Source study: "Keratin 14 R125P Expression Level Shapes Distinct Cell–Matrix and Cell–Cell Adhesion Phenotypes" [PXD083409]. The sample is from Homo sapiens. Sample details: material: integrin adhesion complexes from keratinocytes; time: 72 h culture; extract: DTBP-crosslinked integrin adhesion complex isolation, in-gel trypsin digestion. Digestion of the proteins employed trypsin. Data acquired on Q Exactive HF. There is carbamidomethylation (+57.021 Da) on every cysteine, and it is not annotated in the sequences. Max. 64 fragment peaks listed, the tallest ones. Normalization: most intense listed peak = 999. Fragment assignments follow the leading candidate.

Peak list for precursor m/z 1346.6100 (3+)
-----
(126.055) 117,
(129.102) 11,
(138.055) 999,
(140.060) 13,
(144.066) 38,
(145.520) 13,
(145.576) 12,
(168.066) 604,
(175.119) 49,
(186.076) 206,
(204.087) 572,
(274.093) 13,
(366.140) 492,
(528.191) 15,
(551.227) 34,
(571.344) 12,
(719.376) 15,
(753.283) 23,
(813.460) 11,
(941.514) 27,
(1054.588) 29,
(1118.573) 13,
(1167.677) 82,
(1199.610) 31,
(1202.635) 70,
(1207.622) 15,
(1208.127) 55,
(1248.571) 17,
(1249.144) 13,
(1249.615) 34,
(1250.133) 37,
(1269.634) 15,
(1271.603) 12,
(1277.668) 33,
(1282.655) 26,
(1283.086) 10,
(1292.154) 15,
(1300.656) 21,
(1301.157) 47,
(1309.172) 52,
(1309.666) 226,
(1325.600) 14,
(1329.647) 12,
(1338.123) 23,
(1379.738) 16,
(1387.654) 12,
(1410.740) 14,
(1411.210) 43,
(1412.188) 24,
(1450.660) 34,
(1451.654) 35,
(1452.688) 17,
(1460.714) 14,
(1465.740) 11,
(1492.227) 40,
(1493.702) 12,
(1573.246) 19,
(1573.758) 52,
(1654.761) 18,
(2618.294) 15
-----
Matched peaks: 175.119 = y1 +R, 145.576 = y2^2 +D, 551.227 = y4 +NM(+15.99), 753.283 = y6 +SD, 571.344 = b5, 813.460 = b7 +NQ, 941.514 = b8 +Q, 1054.588 = b9 +L, 1167.677 = b10 +L, 138.055 = HexNAc fragment, 144.066 = HexNAc fragment, 168.066 = HexNAc-2H2O, 186.076 = HexNAc-H2O, 204.087 = HexNAc, 366.140 = HexHexNAc, 528.191 = Hex2HexNAc, 1207.622 = Y0^2, 1309.172 = Y1^2, 1208.127 = Y0^2 iso1, 1309.666 = Y1^2 iso1
Matches:
- KIESINQQLLPLGN(+1622.58)ISDNM(+15.99)DR with an M+1 precursor: 0.90
Elemental formula: C163H274N34O81S
Monoisotopic mass: 4035.8087 Da
Bond coverage: 9 of 20
Observed mass: 4036.808 Da (M+1 peak)